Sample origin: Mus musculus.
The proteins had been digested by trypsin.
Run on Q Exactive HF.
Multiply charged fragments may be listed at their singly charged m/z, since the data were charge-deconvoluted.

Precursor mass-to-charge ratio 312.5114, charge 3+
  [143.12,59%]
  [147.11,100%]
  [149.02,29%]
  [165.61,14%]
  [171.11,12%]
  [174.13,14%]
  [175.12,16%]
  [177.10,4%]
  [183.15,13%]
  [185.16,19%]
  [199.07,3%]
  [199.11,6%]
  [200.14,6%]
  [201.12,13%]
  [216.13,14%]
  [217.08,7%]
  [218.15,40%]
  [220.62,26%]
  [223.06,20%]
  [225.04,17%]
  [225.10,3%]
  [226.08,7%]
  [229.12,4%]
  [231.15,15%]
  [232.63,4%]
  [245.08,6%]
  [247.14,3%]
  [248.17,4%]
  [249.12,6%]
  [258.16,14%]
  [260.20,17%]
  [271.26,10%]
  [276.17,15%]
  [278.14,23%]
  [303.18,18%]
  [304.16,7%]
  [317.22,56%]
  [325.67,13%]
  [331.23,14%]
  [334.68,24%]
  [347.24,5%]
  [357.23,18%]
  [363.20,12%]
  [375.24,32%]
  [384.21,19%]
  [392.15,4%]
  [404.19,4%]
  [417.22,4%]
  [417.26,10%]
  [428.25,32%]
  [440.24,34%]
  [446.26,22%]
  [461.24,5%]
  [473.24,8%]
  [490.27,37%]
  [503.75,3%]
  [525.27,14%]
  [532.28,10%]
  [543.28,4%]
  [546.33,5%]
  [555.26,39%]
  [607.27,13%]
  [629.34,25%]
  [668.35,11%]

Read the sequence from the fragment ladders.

The precursor has m/z 312.5114 and charge 3+, which gives a neutral mass of 934.512 Da.

The y ladder begins at 19.018 (water plus a proton) and is read from the C-terminus:
y1 147.11: +128.09 = K
y2 260.20: +113.09 = L/I
y3 317.22: +57.02 = G
y4 446.26: +129.04 = E
Remaining mass between the last y ion and MH+: 489.26 = an unread stretch

b-ion ladder, read starting at the N-terminus, from a single proton (1.007):
b2 276.17: +275.16 = a gap, perhaps F + K
b3 375.24: +99.07 = V
b4 490.27: +115.03 = D

These singly charged ions give only part of the sequence: (275.16 Da)VDEGLK. Each L may be isoleucine.

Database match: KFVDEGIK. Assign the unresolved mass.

275.16: KF, 275.163 by calculation
Calculated mass 934.512 Da; observed 934.512 Da.

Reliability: confident
Peak identities: 147.11 y1 | 248.17 a2 | 258.16 b2-H2O | 260.20 y2 | 276.17 b2 | 317.22 y3 | 347.24 a3 | 357.23 b3-H2O | 375.24 b3 | 428.25 y4-H2O | 446.26 y4 | 473.24 b4-NH3 | 490.27 b4 | 543.28 y5-H2O